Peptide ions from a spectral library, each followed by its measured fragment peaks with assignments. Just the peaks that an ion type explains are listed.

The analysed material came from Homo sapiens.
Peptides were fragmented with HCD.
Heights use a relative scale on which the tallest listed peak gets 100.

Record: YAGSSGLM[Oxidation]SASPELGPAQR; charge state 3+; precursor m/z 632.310
136.076 (28%) "imm(Y)"
175.120 (10%) "y1"
199.109 (15%) "int PE-CO"
207.114 (37%) "a2"
227.104 (32%) "int PE"
235.110 (12%) "b2"
236.139 (8%) "y4++"
434.242 (57%) "y8++"
471.270 (34%) "y4"
528.293 (95%) "y5"
636.300 (8%) "b7"
641.380 (64%) "y6"
770.423 (33%) "y7"
867.471 (100%) "y8"
923.408 (9%) "b10-H2O"
954.509 (40%) "y9"
Conf.: 0.99

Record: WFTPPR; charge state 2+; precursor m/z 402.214
120.081 (8%) "imm(F)"
159.092 (77%) "imm(W)"
175.119 (42%) "y1"
255.146 (11%) "y2-NH3"
272.172 (22%) "y2"
306.161 (36%) "a2"
334.155 (10%) "b2"
351.215 (14%) "y3-H2O"
352.198 (26%) "y3-NH3"
369.225 (79%) "y3"
452.264 (8%) "y4-H2O"
470.274 (100%) "y4"
599.332 (33%) "y5-H2O"
617.342 (76%) "y5"
Conf.: 0.99

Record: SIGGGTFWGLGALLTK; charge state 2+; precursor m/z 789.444
120.082 (4%) "imm(F)"
129.103 (4%) "y1-H2O"
147.114 (8%) "y1"
173.130 (100%) "a2"
201.125 (22%) "b2"
248.162 (22%) "y2"
258.147 (6%) "b3"
273.121 (8%) "int GGGT"
354.179 (4%) "b5-H2O"
361.247 (18%) "y3"
455.228 (8%) "b6-H2O"
474.332 (13%) "y4"
545.370 (8%) "y5"
602.298 (6%) "b7-H2O"
602.389 (35%) "y6"
680.380 (8%) "y14-H2O++"
715.475 (14%) "y7"
772.498 (85%) "y8"
958.580 (68%) "y9"
1105.649 (33%) "y10"
1206.698 (9%) "y11"
1263.718 (9%) "y12"
1320.740 (8%) "y13"
1359.752 (7%) "y14-H2O"
1377.763 (42%) "y14"
Conf.: 0.99

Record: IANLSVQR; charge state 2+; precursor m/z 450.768
157.134 (37%) "a2"
158.093 (2%) "y1-NH3"
175.120 (18%) "y1"
185.129 (25%) "b2"
186.088 (6%) "int AN"
200.140 (14%) "int NL-CO"
228.135 (8%) "int NL"
286.152 (12%) "y2-NH3"
297.157 (4%) "int NLS-H2O"
299.173 (20%) "b3"
303.179 (8%) "y2"
315.167 (3%) "int NLS"
385.221 (2%) "y3-NH3"
402.248 (17%) "y3"
471.269 (2%) "y4-H2O"
472.254 (4%) "y4-NH3"
489.280 (84%) "y4"
584.356 (2%) "y5-H2O"
585.342 (2%) "y5-NH3"
602.365 (34%) "y5"
698.399 (4%) "y6-H2O"
699.383 (19%) "y6-NH3"
716.408 (100%) "y6"
769.438 (2%) "y7-H2O"
770.420 (14%) "y7-NH3"
787.446 (47%) "y7"
Conf.: 0.99

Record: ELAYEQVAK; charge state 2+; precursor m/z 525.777
129.102 (9%) "y1-H2O"
130.086 (8%) "y1-NH3"
136.076 (94%) "imm(Y)"
147.113 (16%) "y1"
200.139 (6%) "y2-H2O"
207.112 (35%) "int AY-CO"
215.139 (100%) "a2"
218.150 (26%) "y2"
225.123 (21%) "b2-H2O"
235.107 (13%) "int AY"
243.134 (24%) "b2"
258.108 (12%) "int EQ"
265.118 (8%) "int YE-CO"
293.113 (14%) "int YE"
296.160 (8%) "b3-H2O"
317.218 (19%) "y3"
339.166 (10%) "int EQV-H2O"
357.176 (6%) "int EQV"
369.193 (10%) "y6++"
421.170 (17%) "int YEQ"
427.266 (10%) "y4-H2O"
428.252 (12%) "y4-NH3"
445.275 (24%) "y4"
556.310 (14%) "y5-H2O"
574.319 (90%) "y5"
737.381 (64%) "y6"
808.419 (84%) "y7"
Conf.: 0.99